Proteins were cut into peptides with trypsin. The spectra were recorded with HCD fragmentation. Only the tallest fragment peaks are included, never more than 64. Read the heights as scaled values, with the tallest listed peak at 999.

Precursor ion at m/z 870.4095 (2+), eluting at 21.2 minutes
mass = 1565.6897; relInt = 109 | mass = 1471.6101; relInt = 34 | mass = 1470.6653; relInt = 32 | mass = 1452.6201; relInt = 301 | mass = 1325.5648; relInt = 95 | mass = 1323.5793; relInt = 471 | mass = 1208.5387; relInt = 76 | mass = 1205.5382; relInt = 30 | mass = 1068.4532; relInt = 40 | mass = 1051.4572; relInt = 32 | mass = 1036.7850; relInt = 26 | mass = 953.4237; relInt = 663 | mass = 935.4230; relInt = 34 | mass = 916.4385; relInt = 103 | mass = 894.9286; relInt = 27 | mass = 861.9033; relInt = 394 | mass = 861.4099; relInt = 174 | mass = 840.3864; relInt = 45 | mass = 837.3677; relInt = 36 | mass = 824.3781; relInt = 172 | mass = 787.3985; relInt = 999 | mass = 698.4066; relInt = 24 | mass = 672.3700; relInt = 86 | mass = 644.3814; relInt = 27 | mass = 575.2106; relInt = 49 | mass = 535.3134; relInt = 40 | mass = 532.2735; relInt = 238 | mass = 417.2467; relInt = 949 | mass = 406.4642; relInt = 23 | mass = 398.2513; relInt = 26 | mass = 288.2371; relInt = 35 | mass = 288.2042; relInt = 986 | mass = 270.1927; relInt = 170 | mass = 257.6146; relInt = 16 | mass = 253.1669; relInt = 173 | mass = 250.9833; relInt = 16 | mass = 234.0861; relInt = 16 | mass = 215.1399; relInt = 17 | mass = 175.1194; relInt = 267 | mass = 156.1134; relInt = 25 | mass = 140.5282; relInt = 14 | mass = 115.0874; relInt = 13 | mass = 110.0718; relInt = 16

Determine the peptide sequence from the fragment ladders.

With a charge of 2+, the precursor at m/z 870.4095 amounts to 1738.804 Da as a neutral molecule.

y series, reading in from the C-terminus, initial value water plus a proton (19.018):
y1 175.1194: +156.1016 = R
y2 288.2042: +113.0848 = L/I
y3 417.2467: +129.0425 = E
y4 532.2735: +115.0268 = D
y6 824.3781: +292.1046 = perhaps E + Y (order unknown)
y7 953.4237: +129.0456 = E
y8 1068.4532: +115.0295 = D
What is left from the last y ion to MH+: 671.36 = an unassigned stretch

b series read N-terminus first; origin at a proton (1.007):
b2 270.1927: +269.1854 = perhaps L/I + R (order unknown)
b3 398.2513: +128.0586 = Q
b4 535.3134: +137.0621 = H
b5 672.3700: +137.0566 = H
b6 787.3985: +115.0285 = D
b7 916.4385: +129.0400 = E
b9 1208.5387: +292.1002 = perhaps E + Y (order unknown)
b10 1323.5793: +115.0406 = D
b11 1452.6201: +129.0408 = E
b12 1565.6897: +113.0696 = L/I
Delta mass, final b ion to full peptide (MH+ minus water): 156.11 = R

These singly charged ions give only part of the sequence: [269.1854]QHHDE[292.1002]DELR. Each L may be isoleucine.

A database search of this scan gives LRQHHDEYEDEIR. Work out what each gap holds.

LR accounts for the 269.1854 gap (calc. 269.185).
YE accounts for the 292.1002 gap (calc. 292.106).
Its calculated mass is 1738.802 Da, and the precursor gives 1738.804.

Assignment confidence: firm, 99%
Fragment ions:
787.3985  b6
288.2042  y2
417.2467  y3
953.4237  y7
1323.5793  b10
861.9033  p-NH3^2
1452.6201  b11
175.1194  y1
532.2735  y4
861.4099  p-H2O^2
253.1669  b2-NH3
824.3781  y6
270.1927  b2
1565.6897  b12
916.4385  b7
672.3700  b5
1208.5387  b9
1068.4532  y8
535.3134  b4
935.4230  y7-H2O
398.2513  b3
110.0718  Imm-H